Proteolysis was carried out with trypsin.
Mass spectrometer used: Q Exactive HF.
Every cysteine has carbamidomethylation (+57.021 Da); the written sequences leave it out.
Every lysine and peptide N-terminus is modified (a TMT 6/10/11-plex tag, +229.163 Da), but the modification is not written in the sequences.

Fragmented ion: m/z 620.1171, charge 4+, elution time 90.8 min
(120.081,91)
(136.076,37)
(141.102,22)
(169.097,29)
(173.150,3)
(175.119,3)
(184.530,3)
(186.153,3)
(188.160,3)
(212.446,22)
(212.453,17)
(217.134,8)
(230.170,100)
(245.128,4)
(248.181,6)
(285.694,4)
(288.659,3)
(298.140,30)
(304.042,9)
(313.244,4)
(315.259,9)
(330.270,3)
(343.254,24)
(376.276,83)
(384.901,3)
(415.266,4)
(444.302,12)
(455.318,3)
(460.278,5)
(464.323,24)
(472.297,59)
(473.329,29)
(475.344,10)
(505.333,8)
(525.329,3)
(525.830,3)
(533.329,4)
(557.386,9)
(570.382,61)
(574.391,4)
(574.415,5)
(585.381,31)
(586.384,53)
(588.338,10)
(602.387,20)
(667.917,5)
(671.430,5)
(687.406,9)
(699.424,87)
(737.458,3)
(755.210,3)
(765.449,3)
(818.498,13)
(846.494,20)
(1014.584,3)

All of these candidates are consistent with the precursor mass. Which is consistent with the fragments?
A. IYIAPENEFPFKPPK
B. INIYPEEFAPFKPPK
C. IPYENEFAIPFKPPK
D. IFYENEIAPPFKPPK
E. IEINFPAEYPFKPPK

E fits best. Ion matches (b and y): 7 for A, 7 for B, 7 for C, 7 for D and 13 for E.

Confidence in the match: near certain
Matched peaks: 120.081 [imm(F)] | 136.076 [imm(Y)] | 141.102 [int. PA-CO] | 169.097 [int. PA] | 217.134 [int. FP-CO] | 230.170 [whole tag] | 245.128 [int. FP] | 285.694 [y3(2+)] | 298.140 [int. PAE] | 315.259 [a1] | 343.254 [b1] | 376.276 [y1] | 444.302 [a2] | 455.318 [y2-H2O] | 464.323 [y4(2+)] | 472.297 [b2] | 473.329 [y2] | 505.333 [int. FK] | 557.386 [a3] | 570.382 [y3] | 585.381 [b3] | 586.384 [y6(2+)] | 602.387 [int. PFK] | 667.917 [y7(2+)] | 671.430 [a4] | 699.424 [b4] | 765.449 [int. YPFK] | 818.498 [a5] | 846.494 [b5] | 1014.584 [b7]